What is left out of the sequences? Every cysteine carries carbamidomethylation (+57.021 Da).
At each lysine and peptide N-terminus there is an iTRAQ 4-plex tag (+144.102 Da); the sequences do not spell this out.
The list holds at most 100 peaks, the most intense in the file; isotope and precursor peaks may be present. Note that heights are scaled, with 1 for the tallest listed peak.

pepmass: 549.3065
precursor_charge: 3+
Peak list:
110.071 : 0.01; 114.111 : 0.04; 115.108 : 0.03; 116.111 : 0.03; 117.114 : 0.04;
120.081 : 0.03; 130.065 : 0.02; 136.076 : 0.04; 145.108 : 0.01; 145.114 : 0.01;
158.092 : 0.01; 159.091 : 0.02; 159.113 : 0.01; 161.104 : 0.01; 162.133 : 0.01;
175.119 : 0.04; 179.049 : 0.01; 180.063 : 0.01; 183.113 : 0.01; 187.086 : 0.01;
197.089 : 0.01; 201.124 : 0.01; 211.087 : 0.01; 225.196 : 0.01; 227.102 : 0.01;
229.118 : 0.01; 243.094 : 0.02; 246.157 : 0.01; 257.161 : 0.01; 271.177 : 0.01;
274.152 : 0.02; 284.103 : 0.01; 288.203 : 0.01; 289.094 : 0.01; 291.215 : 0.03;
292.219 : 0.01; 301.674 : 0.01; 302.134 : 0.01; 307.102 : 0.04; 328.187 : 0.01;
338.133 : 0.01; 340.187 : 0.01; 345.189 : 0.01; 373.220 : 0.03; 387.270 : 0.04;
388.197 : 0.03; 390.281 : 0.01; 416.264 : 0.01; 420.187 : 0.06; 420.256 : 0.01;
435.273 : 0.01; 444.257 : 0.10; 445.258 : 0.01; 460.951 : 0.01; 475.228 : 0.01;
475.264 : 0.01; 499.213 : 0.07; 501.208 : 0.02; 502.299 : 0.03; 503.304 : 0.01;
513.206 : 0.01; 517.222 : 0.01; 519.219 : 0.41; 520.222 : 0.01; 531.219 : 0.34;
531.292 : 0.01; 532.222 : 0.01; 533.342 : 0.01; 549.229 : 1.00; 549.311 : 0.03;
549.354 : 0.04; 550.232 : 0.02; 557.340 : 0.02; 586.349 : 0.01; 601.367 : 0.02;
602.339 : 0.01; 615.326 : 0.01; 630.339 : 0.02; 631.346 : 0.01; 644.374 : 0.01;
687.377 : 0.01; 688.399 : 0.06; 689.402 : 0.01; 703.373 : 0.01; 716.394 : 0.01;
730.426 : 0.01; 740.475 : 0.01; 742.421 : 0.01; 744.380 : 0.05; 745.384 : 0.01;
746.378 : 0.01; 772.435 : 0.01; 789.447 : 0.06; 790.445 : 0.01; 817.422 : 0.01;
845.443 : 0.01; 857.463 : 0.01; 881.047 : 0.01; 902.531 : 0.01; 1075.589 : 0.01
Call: EVAWNLTSVDLVR
P(correct): 0.99
Other candidates: none
Molecular formula: C71[13C]3H120N19[15N]O22
Calculated mass: 1644.8957 Da
Error: +1.2 ppm
Explained intensity: 23%
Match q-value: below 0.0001
Order taken from the database: L11-V12
Labelled peaks:
mz,ion
175.119,y1
387.270,y3
502.299,y4
601.367,y5
688.399,y6
789.447,y7
902.531,y8
274.152,b1
373.220,b2
444.257,b3
630.339,b4
744.380,b5
857.463,b6
158.092,y1-NH3
257.161,y2-NH3
246.157,a1
416.264,a3
602.339,a4
302.134,int. SVD
328.187,int. VDL
159.091,imm. W
145.108,tag ion
114.111,tag reporter
115.108,tag reporter
116.111,tag reporter
117.114,tag reporter
445.258,b3 M+1
503.304,y4 M+1
631.346,b4 M+1
689.402,y6 M+1
745.384,b5 M+1
790.445,y7 M+1

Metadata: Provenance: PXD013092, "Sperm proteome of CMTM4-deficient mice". The sample comes from Mus musculus. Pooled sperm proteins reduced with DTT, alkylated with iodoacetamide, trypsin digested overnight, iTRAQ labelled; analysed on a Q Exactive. Sample conditions: material: sperm; itraq mix: Cmtm4 knockout and wild type. The proteins were cleaved with trypsin. Which instrument? Q Exactive.